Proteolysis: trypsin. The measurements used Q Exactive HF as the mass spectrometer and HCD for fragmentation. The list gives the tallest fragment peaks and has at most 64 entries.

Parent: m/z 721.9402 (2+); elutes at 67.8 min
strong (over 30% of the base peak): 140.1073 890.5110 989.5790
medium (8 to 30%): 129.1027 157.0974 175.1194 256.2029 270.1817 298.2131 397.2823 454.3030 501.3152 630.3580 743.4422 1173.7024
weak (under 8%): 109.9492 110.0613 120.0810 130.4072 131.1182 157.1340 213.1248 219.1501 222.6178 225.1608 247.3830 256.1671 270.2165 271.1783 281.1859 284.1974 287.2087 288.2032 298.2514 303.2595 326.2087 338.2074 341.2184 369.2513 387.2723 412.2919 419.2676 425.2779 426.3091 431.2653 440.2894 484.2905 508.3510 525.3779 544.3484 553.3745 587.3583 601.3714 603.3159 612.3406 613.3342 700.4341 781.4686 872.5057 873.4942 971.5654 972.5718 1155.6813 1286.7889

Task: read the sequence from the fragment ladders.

The precursor has m/z 721.9402 and charge 2+, which gives a neutral mass of 1441.866 Da.

y series, C-terminal end first, starting from the mass of water plus a proton (19.018):
y1 175.1194: +156.1016 = R
y2 288.2032: +113.0838 = L/I
y3 387.2723: +99.0691 = V
y4 501.3152: +114.0429 = N
y5 630.3580: +129.0428 = E
y6 743.4422: +113.0842 = L/I
y7 890.5110: +147.0688 = F
y8 989.5790: +99.0680 = V
y(n) 1173.7024: +184.1234 = tentatively A + L/I, order unknown
y(n) 1286.7889: +113.0865 = L/I
Last y ion to MH+: 156.08 = tentatively R, or G + V, order unknown

Stepping through the b ions from the N-terminus, beginning from a proton (1.007):
b(n) 157.0974: +156.0901 = tentatively R, or G + V, order unknown
b(n) 270.1817: +113.0843 = L/I
b(n) 454.3030: +184.1213 = tentatively A + L/I, order unknown
b(n) 553.3745: +99.0715 = V
b(n) 700.4341: +147.0596 = F
b(n) 1155.6813: +455.2472 = a gap, left open
Gap from the last b ion to MH+ - H2O: 269.18 = tentatively L/I + R, order unknown

Combined: <156.0901>L<184.1213>VFLENVLR. These steps give only the mass of each gap. Leu and Ile weigh the same, so both are written L.

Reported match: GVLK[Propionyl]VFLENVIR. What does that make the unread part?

- GV: calculated 156.090, observed 156.0901
- K[Propionyl]: calculated 184.121, observed 184.1213
Peptide mass: 1441.866 Da (calculated).

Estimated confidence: strong
Assignments: imm(F) 120.08, a2 129.10, b2 157.10, y1 175.12, int. K[Propionyl]V-CO 256.20, b3 270.18, int. LK[Propionyl]-CO 270.22, y2-NH3 271.18, int. K[Propionyl]V 284.20, y2 288.20, int. LK[Propionyl] 298.21, y3 387.27, int. VLK[Propionyl] 397.28, a4 426.31, int. K[Propionyl]VF 431.27, b4 454.30, y4-NH3 484.29, y4 501.32, a5 525.38, int. LK[Propionyl]VF 544.35, b5 553.37, y9(2+) 587.36, y5-NH3 613.33, y5 630.36, b6 700.43, y6 743.44, y7-H2O 872.51, y7 890.51, y8-H2O 971.57, y8 989.58, b10 1155.68, y9 1173.70, y10 1286.79